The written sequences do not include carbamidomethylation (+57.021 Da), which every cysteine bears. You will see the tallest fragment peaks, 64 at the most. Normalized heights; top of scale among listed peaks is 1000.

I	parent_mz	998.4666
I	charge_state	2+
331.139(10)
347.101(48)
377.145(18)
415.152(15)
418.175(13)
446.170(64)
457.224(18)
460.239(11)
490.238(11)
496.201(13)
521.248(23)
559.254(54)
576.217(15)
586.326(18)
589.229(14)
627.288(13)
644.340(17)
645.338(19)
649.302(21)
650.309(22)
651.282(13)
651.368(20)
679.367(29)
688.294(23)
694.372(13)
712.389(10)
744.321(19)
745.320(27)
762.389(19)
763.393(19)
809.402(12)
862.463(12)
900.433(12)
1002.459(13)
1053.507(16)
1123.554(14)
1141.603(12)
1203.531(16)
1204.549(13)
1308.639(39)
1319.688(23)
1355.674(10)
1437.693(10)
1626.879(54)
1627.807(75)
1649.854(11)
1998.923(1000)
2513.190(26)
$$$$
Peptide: DCAVIEGQDFVLQCSVR (very strong)
Elemental formula: C83H134N24O29S2; Calculated monoisotopic mass: 1994.9190 Da; Precursor mass error: -0.2 ppm; Backbone bonds with an ion: 9 of 16; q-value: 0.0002; Protein: Myosin light chain kinase, smooth muscle (MYLK, Q15746); Residues: 522-538; Protein's organism: Homo sapiens; Observed mass: 1994.919 Da; Residues the ladder does not order: D1-A3, D9-V11, C14-R17
Fragment assignments:
mz,ion
347.101,b3
418.175,a4
446.170,b4
521.248,y4
559.254,b5
649.302,y5
688.294,b6
745.320,b7
762.389,y6
1123.554,y9
1308.639,y11
1437.693,y12
1649.854,y14

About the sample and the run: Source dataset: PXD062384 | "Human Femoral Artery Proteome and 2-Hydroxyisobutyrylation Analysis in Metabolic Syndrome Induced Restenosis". The sample is from Homo sapiens. For digestion, trypsin was used. Spectrometer: timsTOF Pro. Multiply charged fragments may be listed at their singly charged m/z, since the data were charge-deconvoluted.